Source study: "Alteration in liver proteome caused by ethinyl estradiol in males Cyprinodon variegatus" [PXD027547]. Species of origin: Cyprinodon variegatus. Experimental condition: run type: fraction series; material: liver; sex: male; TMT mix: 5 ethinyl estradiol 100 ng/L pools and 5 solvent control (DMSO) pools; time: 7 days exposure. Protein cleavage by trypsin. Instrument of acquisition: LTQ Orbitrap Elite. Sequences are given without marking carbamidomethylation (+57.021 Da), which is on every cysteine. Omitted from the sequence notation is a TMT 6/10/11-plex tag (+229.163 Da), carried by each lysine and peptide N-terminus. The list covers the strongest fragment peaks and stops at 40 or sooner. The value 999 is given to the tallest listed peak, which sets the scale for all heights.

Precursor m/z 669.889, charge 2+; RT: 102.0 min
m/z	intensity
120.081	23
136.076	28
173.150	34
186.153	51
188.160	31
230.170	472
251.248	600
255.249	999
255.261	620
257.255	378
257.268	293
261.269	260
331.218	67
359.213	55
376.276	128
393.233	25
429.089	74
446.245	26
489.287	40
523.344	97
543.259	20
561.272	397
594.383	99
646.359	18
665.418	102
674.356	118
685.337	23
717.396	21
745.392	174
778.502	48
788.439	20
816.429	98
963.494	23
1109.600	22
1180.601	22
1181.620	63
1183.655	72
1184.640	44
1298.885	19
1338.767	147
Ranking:
1) ESDIAAFK - near certain
Monoisotopic mass: 1337.7597 Da; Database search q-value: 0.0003; Species: Cyprinodon variegatus; Order taken from the database: none
Peak labels: [(120.081, "immonium F"), (230.170, "tag ion"), (331.218, "a1"), (359.213, "b1"), (376.276, "y1"), (446.245, "b2"), (523.344, "y2"), (543.259, "b3-H2O"), (561.272, "b3"), (594.383, "y3"), (646.359, "a4"), (665.418, "y4"), (674.356, "b4"), (717.396, "a5"), (745.392, "b5"), (778.502, "y5"), (788.439, "a6"), (816.429, "b6"), (963.494, "b7"), (1338.767, "parent")]